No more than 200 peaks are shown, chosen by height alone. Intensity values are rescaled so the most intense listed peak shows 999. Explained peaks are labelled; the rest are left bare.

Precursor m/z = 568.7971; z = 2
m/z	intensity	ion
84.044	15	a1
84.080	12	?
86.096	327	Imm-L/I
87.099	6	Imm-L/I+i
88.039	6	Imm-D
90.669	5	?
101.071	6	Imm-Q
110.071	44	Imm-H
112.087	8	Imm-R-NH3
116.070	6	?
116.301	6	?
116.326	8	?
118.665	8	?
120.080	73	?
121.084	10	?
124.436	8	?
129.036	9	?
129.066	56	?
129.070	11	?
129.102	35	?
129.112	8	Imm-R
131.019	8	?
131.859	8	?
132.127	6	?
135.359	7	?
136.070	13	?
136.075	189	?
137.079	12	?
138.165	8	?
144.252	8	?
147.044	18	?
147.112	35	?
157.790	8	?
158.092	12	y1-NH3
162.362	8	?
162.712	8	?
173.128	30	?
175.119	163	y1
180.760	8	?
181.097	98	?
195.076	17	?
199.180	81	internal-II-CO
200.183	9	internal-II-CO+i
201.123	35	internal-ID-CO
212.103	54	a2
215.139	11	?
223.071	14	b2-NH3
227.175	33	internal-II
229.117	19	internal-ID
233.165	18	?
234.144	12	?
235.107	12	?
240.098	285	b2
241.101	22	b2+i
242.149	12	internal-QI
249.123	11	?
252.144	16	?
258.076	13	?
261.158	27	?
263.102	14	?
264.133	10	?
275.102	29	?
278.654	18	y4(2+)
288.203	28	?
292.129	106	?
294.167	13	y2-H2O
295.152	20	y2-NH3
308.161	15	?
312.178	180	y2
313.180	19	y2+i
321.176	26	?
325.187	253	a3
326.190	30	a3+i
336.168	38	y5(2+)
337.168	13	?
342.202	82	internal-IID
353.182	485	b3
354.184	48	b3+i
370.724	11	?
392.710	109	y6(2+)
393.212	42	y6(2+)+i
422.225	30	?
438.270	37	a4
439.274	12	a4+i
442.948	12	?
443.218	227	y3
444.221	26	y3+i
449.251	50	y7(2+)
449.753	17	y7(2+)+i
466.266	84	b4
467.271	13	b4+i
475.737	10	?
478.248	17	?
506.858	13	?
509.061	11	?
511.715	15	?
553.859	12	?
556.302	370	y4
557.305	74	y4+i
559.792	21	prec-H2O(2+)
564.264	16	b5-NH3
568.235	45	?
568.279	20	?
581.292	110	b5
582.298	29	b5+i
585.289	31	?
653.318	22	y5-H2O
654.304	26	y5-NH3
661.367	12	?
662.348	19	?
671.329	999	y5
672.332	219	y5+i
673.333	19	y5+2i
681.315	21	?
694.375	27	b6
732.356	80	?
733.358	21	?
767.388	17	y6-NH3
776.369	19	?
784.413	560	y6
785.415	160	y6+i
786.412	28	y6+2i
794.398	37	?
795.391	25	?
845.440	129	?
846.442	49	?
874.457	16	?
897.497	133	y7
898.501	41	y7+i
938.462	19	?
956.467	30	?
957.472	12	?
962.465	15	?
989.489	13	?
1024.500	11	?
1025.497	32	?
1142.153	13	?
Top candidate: [-18.0106]-EQIIDLMHR
Confidence: leaning
Neutral mass: 1135.580 Da

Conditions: The origin of the sample is Prevotella intermedia ATCC 25611 = DSM 20706. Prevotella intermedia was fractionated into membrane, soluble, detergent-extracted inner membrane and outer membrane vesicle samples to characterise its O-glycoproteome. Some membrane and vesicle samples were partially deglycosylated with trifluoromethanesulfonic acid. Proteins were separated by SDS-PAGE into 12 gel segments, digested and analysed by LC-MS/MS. The sample: strain: ATCC 25611. Digested with trypsin. Instrument: Orbitrap Fusion Lumos.